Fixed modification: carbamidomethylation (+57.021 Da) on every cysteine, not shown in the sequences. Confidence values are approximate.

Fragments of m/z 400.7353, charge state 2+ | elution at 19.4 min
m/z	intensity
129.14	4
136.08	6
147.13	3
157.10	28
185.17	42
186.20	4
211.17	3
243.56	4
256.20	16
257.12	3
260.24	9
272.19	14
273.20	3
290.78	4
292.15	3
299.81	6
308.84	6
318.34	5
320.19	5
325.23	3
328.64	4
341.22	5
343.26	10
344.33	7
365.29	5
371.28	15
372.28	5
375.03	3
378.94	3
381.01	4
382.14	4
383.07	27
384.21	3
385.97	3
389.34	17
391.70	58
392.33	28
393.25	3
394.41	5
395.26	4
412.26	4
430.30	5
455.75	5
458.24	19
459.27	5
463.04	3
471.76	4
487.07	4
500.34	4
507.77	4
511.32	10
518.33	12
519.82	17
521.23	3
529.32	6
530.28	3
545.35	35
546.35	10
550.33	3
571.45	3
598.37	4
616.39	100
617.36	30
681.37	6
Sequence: ALASSVPR
Match probability: 0.99
Close rivals: -
Error: +1.1 ppm
Intensity explained: 61%
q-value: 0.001
Observed mass: 799.456 Da
Peak annotations:
616.39 → y6
391.70 → p-H2O++
185.17 → b2
545.35 → y5
617.36 → y6 13C
157.10 → y1-H2O or a2
458.24 → y4
256.20 → b3
371.28 → y3
272.19 → y2
343.26 → b4
546.35 → y5 13C
511.32 → b6-H2O
529.32 → b6
430.30 → b5
372.28 → y3 13C
459.27 → y4 13C
412.26 → b5-H2O
325.23 → b4-H2O

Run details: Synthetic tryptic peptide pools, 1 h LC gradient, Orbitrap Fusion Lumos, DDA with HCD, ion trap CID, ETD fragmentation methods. Experimental condition: run type: standard; material: synthetic tryptic peptide pool. Fragment ions were generated by CID. Fragments were measured at unit resolution, so match them within 0.5 m/z. Origin: chemical peptide synthesis.